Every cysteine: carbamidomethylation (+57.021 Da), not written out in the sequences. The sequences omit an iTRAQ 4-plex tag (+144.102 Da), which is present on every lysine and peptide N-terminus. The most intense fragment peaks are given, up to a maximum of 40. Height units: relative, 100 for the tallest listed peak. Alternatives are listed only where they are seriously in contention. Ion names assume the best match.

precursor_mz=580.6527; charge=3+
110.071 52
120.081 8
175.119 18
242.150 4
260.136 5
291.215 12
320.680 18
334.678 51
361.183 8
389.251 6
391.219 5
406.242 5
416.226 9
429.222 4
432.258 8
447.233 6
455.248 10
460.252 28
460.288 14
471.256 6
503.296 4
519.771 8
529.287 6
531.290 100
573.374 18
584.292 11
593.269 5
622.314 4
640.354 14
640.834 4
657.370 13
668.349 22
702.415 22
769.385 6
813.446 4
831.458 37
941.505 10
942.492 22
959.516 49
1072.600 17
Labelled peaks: 175.119 (y1 +R), 389.251 (y3 +TL), 460.288 (y4 +A), 573.374 (y5 +L), 702.415 (y6 +E), 831.458 (y7 +E), 959.516 (y8 +Q), 1072.600 (y9 +I), 260.136 (b1 +D), 361.183 (b2 +T), 460.252 (b3 +V), 531.290 (b4 +A), 668.349 (b5 +H), 334.678 (b5++), 391.219 (b6++ +I), 455.248 (b7++ +Q), 519.771 (b8++ +E), 584.292 (b9++ +E), 640.834 (b10++ +L), 813.446 (y7-H2O), 941.505 (y8-H2O), 942.492 (y8-NH3), 471.256 (y8-H2O++), 432.258 (a3), 503.296 (a4), 640.354 (a5), 242.150 (int(IQ)), 110.071 (immonium H)
First choice: DTVAHIQEELATLR - 0.99
Modified residues: only the fixed ones | Formula: C72[13C]3H126N21[15N]O25 | Monoisotopic mass: 1738.9335 Da | Intensity explained: 85% | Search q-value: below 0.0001 | Residues whose order the peaks leave open: T12-L13

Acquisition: This one is from Mus musculus. The sample: material: sperm; itraq mix: Cmtm4 knockout and wild type. Proteins were cut into peptides with trypsin. The measurements were made on Q Exactive.